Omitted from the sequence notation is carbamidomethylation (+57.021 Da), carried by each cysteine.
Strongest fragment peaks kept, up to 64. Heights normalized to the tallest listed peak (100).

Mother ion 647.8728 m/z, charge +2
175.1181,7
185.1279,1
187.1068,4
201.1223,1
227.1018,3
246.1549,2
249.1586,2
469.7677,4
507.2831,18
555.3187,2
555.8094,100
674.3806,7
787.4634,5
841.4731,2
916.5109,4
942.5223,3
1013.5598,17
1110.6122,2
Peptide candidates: {"LAPPQ(deam)ISAEVLR": "near certain, 99%"}
Mods: deamidation on Q5
Calculated monoisotopic mass: 1293.7293 Da
Precursor mass error: +1.4 ppm
Explained intensity: 90%
Order taken from the database: L1-A2, S7-L11
Fragment ions: 555.81: y_10++, 507.28: y_9++, 1013.56: y_9+, 175.12: y_1+, 674.38: y_6+, 787.46: y_7+, 916.51: y_8+, 227.10: internal PQ(deam), 1110.61: y_10+, 201.12: internal IS, 185.13: b_2+

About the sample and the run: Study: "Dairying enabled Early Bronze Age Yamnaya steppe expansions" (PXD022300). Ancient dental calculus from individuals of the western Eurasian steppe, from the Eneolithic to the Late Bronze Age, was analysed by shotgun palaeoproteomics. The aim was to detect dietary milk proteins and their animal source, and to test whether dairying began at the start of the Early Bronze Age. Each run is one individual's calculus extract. Recorded for this sample: organism: Homo sapiens; material: dental calculus (ancient). Cleaved with trypsin. The instrument used was Q Exactive HF.